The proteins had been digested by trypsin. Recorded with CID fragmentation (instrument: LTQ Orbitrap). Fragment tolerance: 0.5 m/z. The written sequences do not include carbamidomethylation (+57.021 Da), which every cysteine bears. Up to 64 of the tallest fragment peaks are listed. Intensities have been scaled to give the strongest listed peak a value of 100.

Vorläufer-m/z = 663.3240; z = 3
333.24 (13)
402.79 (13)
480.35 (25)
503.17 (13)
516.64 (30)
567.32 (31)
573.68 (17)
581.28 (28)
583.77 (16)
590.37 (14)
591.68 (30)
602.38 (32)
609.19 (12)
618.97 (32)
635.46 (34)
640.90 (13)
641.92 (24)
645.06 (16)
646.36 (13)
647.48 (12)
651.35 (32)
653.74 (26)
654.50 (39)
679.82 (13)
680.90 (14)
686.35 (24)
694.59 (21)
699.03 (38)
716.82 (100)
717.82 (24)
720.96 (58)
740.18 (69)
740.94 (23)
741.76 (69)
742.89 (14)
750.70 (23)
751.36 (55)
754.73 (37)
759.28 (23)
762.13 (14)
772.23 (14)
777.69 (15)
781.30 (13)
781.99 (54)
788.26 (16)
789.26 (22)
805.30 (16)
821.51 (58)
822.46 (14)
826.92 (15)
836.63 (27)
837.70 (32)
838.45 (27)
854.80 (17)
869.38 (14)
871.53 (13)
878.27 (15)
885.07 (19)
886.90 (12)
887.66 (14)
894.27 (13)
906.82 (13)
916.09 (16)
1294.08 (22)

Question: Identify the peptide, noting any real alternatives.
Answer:
1) SIDTSM[Oxidation]GFTPLAGITM[Oxidation]GTR	0.99

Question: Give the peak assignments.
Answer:
mz,ion
333.24,y3+
480.35,y4+
567.32,y11++
581.28,y5+
583.77,b11++
640.90,y12++
651.35,b6+
694.59,y6+
751.36,y7+
754.73,b15++